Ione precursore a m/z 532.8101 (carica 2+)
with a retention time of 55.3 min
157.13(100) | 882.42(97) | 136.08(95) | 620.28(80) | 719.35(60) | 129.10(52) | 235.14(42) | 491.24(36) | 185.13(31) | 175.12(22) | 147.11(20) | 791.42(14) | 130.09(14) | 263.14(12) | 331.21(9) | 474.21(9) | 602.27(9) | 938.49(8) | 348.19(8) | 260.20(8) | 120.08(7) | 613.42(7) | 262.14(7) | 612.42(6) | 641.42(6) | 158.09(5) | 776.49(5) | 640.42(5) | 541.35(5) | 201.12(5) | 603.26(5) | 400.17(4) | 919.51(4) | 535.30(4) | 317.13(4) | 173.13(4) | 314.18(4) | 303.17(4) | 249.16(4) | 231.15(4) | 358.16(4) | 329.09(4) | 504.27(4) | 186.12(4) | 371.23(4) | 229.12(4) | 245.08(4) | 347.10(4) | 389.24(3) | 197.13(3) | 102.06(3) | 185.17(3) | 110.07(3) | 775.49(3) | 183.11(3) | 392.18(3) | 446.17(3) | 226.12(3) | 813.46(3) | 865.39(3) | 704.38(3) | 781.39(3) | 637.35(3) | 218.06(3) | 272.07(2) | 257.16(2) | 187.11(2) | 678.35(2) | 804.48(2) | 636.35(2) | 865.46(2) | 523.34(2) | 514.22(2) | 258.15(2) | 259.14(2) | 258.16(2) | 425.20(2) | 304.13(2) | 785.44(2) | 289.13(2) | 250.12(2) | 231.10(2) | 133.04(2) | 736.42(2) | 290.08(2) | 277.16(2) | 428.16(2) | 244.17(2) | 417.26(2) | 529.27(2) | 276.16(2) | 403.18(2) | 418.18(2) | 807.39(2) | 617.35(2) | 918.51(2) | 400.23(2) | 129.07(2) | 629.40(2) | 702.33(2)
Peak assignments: no ion series assigned
Candidate: unknown
Neutral mass: 1063.606 Da

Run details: The specimen is from Fusobacterium nucleatum subsp. nucleatum ATCC 23726. Sample conditions: strain: ATCC 23726; material: cells; genome: NZ_CP028109.1. Digestion protease: trypsin. Peptides were fragmented with HCD and the spectra were recorded on Orbitrap Fusion.